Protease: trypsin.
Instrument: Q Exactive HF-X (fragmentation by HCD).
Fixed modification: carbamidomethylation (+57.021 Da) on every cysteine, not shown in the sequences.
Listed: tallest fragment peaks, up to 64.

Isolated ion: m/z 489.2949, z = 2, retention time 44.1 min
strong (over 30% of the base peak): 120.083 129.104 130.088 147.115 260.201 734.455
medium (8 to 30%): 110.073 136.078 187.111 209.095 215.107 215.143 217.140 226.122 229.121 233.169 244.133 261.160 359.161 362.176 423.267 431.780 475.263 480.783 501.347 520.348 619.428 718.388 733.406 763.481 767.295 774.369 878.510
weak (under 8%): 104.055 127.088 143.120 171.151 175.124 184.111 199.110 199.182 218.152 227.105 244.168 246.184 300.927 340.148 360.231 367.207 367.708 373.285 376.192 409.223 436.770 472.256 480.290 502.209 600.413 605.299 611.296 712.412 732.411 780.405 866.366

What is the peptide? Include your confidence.
DKDVFLIK
Confidence in the match: near certain
Next best: n/a

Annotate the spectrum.
129.10 (y1-H2O) | 147.12 (y1) | 734.46 (y6) | 260.20 (y2) | 130.09 (y1-NH3) | 120.08 (immonium F) | 226.12 (b2-H2O) | 362.18 (int. DVF) | 475.26 (int. DVFL) | 359.16 (b3) | 619.43 (y5) | 244.13 (b2) | 431.78 (y7++) | 718.39 (b6) | 423.27 (y7-NH3++) | 480.78 (parent-NH3++) | 373.29 (y3) | 605.30 (b5) | 480.29 (parent-H2O++) | 227.11 (b2-NH3) | 360.23 (int. VFL)
Probably co-isolated: VDYVVGVVK/2 at m/z 489.30, with 215.11 (b2) | 246.18 (y2) | 501.35 (y5) | 600.41 (y6) | 763.48 (y7) | 878.51 (y8)